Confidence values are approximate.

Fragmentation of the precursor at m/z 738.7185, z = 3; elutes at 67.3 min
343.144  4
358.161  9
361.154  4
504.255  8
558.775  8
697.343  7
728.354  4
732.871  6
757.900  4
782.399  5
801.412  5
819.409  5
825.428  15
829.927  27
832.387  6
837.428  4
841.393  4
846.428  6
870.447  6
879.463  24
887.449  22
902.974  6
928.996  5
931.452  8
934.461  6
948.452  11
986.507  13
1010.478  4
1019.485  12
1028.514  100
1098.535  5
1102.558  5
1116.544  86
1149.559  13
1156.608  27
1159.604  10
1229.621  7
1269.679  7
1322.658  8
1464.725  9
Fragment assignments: 504.255 = y(4), 832.387 = y(7), 931.452 = y(8), 1028.514 = y(9), 1156.608 = y(10), 1269.679 = y(11), 757.900 = y(14)++, 801.412 = y(15)++, 829.927 = y(16)++, 879.463 = y(17)++, 928.996 = y(18)++, 986.507 = y(19)++, 358.161 = b(3), 870.447 = y(17)-H2O++
Possible sequences: {"LEDVVGSGSTIKPVNVDSQNR": 0.99}
Modified residues: none
Chemical formula: C92H156N28O35
Share of listed intensity explained: 47%
Bonds covered: 12 of 20
Order taken from the database: L1-E2, G8-T10, N15-D17, S18-R21
Probably mixed in: C(cam)SLPAEEDSVLEK/2 at m/z 738.85, with 361.154 = b(3), 819.409 = y(7), 948.452 = y(8), 1019.485 = y(9), 1116.544 = y(10), 1229.621 = y(11)

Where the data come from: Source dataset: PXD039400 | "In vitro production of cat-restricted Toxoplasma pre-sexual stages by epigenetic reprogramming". The study's record names Homo sapiens and Toxoplasma gondii RH. Experimental condition: strain: RH AP2XII-1 mAID / AP2XI-2 mAID; material: infected human foreskin fibroblast cells; genotype: AP2XII-1 and AP2XI-2 conditional double knockdown (auxin-inducible degron); treatment: indole-3-acetic acid (AP2 depletion); time: 48 h; medium: DMEM with 10% fetal bovine serum. Protease used: trypsin. The instrument used was Q Exactive HF.